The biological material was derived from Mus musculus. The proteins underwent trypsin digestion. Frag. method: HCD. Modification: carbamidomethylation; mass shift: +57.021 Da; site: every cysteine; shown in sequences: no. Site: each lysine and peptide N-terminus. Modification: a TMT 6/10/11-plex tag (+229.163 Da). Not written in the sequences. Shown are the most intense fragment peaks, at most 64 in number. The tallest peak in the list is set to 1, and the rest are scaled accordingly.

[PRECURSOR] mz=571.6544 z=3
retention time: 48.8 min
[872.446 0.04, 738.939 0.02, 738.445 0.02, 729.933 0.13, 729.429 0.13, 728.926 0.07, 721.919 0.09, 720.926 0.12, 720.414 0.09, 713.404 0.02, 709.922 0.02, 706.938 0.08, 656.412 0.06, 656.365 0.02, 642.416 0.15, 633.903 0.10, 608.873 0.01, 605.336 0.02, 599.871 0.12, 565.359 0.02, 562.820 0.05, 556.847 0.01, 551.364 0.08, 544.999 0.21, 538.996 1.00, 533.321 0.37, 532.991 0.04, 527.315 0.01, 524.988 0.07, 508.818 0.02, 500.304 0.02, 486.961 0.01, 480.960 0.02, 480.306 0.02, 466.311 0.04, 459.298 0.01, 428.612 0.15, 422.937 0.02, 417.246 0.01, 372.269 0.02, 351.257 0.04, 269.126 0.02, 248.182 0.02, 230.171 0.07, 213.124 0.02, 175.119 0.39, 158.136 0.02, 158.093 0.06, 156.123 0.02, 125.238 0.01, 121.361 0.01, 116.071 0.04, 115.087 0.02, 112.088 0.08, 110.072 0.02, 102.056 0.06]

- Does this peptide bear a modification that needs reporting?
  Yes. To be listed: phosphorylation on S7.

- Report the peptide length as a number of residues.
  10 residues in total.

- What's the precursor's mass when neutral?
  1711.941 Da, where the mass equals 3 times (m/z − 1.00728).

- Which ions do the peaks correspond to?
  102.056 is imm. E, 112.088 is imm. R-NH3, 158.093 is y1-NH3, 175.119 is y1, 230.171 is whole tag, 372.269 is b2^2, 417.246 is y3, 480.306 is b4^2, 500.304 is b5-NH3^2, 508.818 is b5^2, 538.996 is p-H3PO4^3, 556.847 is b6-NH3^2, 565.359 is b6^2, 599.871 is b7-H3PO4^2, 656.412 is b8-H3PO4^2, 872.446 is y8-H3PO4

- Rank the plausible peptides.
  KRSEGLS(+79.97)LER
Confidence: very high, 99%
Alternatives: none found

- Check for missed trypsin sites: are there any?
  2 missed, following K1 and R2.

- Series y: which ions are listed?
  y1 and y3.